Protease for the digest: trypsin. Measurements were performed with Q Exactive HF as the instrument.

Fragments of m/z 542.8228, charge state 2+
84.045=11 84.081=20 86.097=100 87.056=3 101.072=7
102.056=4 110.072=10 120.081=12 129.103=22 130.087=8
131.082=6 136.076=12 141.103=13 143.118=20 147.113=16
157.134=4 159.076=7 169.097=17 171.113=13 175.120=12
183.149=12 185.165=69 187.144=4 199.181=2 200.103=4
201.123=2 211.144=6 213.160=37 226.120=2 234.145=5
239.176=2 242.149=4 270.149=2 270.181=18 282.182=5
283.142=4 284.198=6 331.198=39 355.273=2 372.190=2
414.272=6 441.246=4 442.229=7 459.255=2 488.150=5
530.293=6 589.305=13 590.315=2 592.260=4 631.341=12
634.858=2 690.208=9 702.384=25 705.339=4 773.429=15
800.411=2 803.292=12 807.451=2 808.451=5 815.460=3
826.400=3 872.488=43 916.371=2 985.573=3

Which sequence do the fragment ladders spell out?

With m/z 542.8228 and charge 2+, the precursor has a neutral mass of 1083.631 Da.

y ions in order from the C-terminus, measured from water plus a proton (19.018):
y1 147.113: +128.095 = K
y2 234.145: +87.032 = S
y3 331.198: +97.053 = P
y4 459.255: +128.057 = Q
y5 530.293: +71.038 = A
y6 631.341: +101.048 = T
y7 702.384: +71.043 = A
y8 815.460: +113.076 = L/I
y9 872.488: +57.028 = G
y10 985.573: +113.085 = L/I
The last y ion falls 99.07 short of MH+, which corresponds to V

From a start of one proton (1.007), the b ions read from the N-terminal end:
b2 213.160: +212.153 = tentatively L/I + V, order unknown
b3 270.181: +57.021 = G

Assigned peptide VLGLATAQPSK, theoretical mass 1083.629 Da. Telling L from I takes more than these masses.

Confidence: firm
Peak annotations: imm. L/I (86.10); a2 (185.17); y9 (872.49); y3 (331.20); b2 (213.16); y7 (702.38); y1-H2O (129.10); imm. K-NH3 (84.08); int LG-CO (143.12); b3 (270.18); y1 (147.11); int LG (171.11); y6 (631.34); imm. Q-NH3 (84.05); y1-NH3 (130.09); y4-NH3 (442.23); imm. Q (101.07); int LGL (284.20); y5 (530.29); y2 (234.15); int GLA (242.15); int AQ (200.10); y4-H2O (441.25); y10 (985.57); y8 (815.46); int QP (226.12); y4 (459.26); int ATAQ (372.19)